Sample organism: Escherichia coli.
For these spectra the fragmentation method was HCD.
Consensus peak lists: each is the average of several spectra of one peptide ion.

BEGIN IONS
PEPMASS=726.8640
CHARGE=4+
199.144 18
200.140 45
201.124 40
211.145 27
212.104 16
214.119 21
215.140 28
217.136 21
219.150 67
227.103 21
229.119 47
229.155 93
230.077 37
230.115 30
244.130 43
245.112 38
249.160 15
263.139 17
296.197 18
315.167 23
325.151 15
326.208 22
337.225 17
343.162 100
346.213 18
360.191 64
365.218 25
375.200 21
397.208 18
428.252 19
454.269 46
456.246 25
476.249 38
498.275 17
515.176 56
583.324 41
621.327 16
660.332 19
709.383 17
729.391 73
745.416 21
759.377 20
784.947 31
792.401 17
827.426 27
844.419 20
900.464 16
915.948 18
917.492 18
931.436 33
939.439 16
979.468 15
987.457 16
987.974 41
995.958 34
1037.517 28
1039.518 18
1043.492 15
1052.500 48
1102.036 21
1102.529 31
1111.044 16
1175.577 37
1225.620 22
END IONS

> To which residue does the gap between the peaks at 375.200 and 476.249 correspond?
The gap comes to 101.049. The residue that fits is threonine (T), residue mass 101.048.

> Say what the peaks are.
y4 (375.200); y5 (476.249); y8 (729.391); y9 (844.419); y16(2+) (995.958); y17(2+) (1052.500); y18(2+) (1102.036); y19(2+) (1175.577); b2 (229.119); b3 (343.162); b4 (456.246); y5-NH3(2+) (230.115); y16-NH3(2+) (987.457); y17-H2O(2+) (1043.492); b3-H2O (325.151); a2 (201.124); a3 (315.167); a4 (428.252); int(VFV) (346.213); y18(2+) isotope (1102.529)

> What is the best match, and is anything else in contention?
1. LDNLVFVINC[+305.0682]NLQRLDGPVTGNGK - almost certain

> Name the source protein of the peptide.
Pyruvate dehydrogenase E1 component (aceE, P0AFG8), residues 251 to 274.

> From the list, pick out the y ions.
y4, y5, y8, y9, y16, y17, y18 and y19.

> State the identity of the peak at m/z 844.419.
The signal at m/z 844.419 corresponds to y9, namely the last 9 residues (DGPVTGNGK), charge 1+.

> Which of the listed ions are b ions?
b2, b3 and b4.